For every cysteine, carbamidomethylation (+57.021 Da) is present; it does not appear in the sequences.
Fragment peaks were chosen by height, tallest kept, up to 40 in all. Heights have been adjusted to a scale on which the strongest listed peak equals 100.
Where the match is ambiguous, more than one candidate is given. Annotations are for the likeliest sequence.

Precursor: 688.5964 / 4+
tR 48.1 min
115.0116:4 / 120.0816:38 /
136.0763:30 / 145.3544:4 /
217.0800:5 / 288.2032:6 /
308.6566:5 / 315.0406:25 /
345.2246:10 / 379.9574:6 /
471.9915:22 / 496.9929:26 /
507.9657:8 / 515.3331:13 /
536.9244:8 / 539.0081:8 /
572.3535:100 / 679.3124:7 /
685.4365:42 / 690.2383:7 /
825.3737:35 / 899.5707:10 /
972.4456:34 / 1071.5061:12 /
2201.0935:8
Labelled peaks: 572.3535 y6 | 685.4365 y7 | 120.0816 F immonium | 825.3737 b8 | 972.4456 b9 | 136.0763 Y immonium | 515.3331 y5 | 1071.5061 b10 | 899.5707 y9 | 345.2246 y3 | 288.2032 y2 | 217.0800 int(DT)
Possible sequences:
1) GHTEIDTAFVYSEGQSETILGGLGLR at M+1 (0.80)
2) GHTEIDTAFVYSEGQ(+0.98)SETILGGLGLR (0.05)
Protein: Aldo-keto reductase family 7 member A3 (AKR7A3, O95154)
Precursor neutral mass: 2750.356 Da (M+1 peak)

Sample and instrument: The sample was obtained from Homo sapiens. Digestion of the proteins employed trypsin. Ion dissociation was performed by HCD.